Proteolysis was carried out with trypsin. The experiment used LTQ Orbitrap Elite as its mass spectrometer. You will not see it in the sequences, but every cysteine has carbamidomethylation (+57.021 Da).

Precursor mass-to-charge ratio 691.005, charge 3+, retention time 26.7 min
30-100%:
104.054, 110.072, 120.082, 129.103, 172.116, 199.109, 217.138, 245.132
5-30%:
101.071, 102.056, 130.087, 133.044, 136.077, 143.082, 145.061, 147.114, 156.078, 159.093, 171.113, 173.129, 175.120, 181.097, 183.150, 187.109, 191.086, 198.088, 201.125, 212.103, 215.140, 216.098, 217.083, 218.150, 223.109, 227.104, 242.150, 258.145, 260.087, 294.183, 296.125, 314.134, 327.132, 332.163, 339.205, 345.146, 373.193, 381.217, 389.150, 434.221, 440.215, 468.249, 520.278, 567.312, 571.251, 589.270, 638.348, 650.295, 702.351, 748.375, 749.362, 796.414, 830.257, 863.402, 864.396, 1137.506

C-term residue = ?
Lysine (K)

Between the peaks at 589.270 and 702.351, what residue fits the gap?
Spacing 113.081 -> leucine or isoleucine (L/I), residue mass 113.084.

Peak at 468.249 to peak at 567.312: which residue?
A residue mass of 99.068, that of valine (V), matches the observed gap of 99.063.

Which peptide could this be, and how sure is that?
1. MIQSELPESMEGTAVSYAK (confidence 0.99)

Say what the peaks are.
mz,ion
101.071,imm. Q
102.056,imm. E
104.054,imm. M
129.103,y1-H2O
130.087,y1-NH3
136.077,imm. Y
147.114,y1
201.125,y2-NH3
217.138,a2
218.150,y2
245.132,b2
258.145,internal AVS
296.125,internal PES-H2O
314.134,internal PES
373.193,b3
381.217,y3
468.249,y4
567.312,y5
571.251,b5-H2O
589.270,b5
638.348,y6
702.351,b6
796.414,y8

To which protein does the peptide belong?
Dynein light chain (CLF_101849, G7Y6P7, Clonorchis sinensis), residues 6 to 24.

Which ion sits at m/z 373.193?
The ion b3 gives the peak at m/z 373.193; it corresponds to the first 3 residues (MIQ), charge 1+.